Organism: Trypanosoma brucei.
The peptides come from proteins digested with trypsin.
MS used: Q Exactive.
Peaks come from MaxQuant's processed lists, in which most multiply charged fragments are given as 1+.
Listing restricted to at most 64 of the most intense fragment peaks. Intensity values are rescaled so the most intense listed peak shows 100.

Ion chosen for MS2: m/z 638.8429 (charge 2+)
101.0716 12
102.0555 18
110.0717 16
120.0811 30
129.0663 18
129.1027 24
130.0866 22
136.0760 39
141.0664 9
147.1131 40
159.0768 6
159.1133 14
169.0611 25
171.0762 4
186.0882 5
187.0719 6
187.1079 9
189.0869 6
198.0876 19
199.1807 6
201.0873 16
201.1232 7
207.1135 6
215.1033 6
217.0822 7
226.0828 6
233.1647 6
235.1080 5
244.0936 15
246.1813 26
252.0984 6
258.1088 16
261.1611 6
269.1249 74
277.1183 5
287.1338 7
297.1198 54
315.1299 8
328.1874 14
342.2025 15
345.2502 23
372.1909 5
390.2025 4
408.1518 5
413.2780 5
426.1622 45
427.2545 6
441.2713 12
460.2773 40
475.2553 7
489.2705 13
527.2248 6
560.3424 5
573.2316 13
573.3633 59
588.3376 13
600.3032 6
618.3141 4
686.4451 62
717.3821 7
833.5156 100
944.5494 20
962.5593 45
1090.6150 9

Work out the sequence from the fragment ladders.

Precursor m/z 638.8429, charge 2+, neutral mass 1275.671 Da.

With water plus a proton (19.018) as the starting point, the y ladder from the C-terminus reads:
y1 147.1131: +128.0953 = K
y2 246.1813: +99.0682 = V
y3 345.2502: +99.0689 = V
y4 460.2773: +115.0271 = D
y5 573.3633: +113.0860 = L/I
y6 686.4451: +113.0818 = L/I
y7 833.5156: +147.0705 = F
y8 962.5593: +129.0437 = E
y 1090.6150: +128.0557 = a gap consistent with Q, or A + G
Mass difference, last y ion to MH+: 186.06 = a gap consistent with W, or A + D, or E + G

b ladder, starting at 1.007 for a proton, read from the N-terminus:
b 187.0719: +186.0646 = a gap consistent with W, or A + D, or E + G
b 244.0936: +57.0217 = G
b 315.1299: +71.0363 = A

These singly charged ions give only part of the sequence: [gap 186.0646]GAEFLLDVVK. Each L may be isoleucine.

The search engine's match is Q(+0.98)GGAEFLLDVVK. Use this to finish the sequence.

Q(+0.98)G accounts for the 186.0646 gap (calc. 186.064).
The peptide's calculated mass is 1275.671 Da.

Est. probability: 0.99
Fragment assignments: {"101.0716": "GA-CO internal", "102.0555": "a1", "120.0811": "immonium F", "129.0663": "GA internal", "129.1027": "y1-H2O", "130.0866": "y1-NH3", "147.1131": "y1", "159.0768": "a2", "169.0611": "b2-H2O", "186.0882": "GGA internal", "187.0719": "b2", "187.1079": "DV-CO internal", "201.0873": "AE internal", "215.1033": "DV internal", "226.0828": "b3-H2O", "233.1647": "FL-CO internal", "244.0936": "b3", "246.1813": "y2", "258.1088": "GAE internal", "261.1611": "FL internal", "277.1183": "EF internal", "287.1338": "a4", "297.1198": "b4-H2O", "315.1299": "b4", "328.1874": "LDV internal", "342.2025": "LLD internal", "345.2502": "y3", "372.1909": "EFL-H2O internal", "390.2025": "EFL internal", "426.1622": "b5-H2O", "427.2545": "LDVV internal", "441.2713": "LLDV internal", "460.2773": "y4", "489.2705": "FLLD internal", "573.2316": "b6-H2O", "573.3633": "y5", "686.4451": "y6", "833.5156": "y7", "944.5494": "y8-H2O", "962.5593": "y8", "1090.6150": "y10"}